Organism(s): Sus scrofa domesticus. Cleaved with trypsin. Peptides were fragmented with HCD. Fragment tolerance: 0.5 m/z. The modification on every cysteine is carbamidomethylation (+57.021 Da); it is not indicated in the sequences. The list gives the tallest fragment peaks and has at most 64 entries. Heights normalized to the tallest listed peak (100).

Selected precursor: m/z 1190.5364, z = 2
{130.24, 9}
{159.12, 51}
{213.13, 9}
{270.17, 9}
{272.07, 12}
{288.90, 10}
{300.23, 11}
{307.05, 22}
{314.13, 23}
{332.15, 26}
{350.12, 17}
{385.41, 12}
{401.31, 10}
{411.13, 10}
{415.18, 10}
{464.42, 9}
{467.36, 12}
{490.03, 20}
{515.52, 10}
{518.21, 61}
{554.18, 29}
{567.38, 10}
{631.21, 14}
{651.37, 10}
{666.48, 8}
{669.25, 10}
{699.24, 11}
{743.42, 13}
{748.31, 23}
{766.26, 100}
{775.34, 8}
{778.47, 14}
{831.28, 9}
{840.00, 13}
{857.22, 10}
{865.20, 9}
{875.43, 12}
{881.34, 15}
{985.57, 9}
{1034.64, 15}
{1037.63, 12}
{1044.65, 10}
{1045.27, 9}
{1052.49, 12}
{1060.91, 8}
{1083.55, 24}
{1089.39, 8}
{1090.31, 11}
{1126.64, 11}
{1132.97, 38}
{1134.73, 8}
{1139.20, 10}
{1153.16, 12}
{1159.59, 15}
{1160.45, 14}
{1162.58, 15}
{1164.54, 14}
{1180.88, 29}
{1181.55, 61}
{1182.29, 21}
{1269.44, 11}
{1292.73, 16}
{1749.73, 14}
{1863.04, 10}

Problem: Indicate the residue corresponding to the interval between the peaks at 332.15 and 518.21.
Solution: With a residue mass of 186.08, tryptophan (W) matches the gap of 186.06.

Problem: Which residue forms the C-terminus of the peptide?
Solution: Lysine, symbol K.

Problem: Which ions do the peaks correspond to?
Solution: 159.12 [Imm-W]; 307.05 [y2]; 314.13 [b3-H2O]; 332.15 [b3]; 518.21 [b4]; 554.18 [y4]; 631.21 [b5]; 669.25 [y5]; 748.31 [y6-H2O]; 766.26 [y6]; 775.34 [y14 2+]; 831.28 [b7]; 865.20 [y7]; 875.43 [y16 2+]; 1037.63 [b19 2+]; 1089.39 [y19 2+]; 1132.97 [y20 2+]; 1181.55 [precursor-H2O 2+]; 1749.73 [y16]

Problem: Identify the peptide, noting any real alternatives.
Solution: DSEWILSGEAGDRVVPDSCCK
How sure: 0.99

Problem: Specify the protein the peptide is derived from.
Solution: CD151 molecule (Raph blood group) (A0A8D0NRK8), residues 284 to 304 (shared; other genes: 2).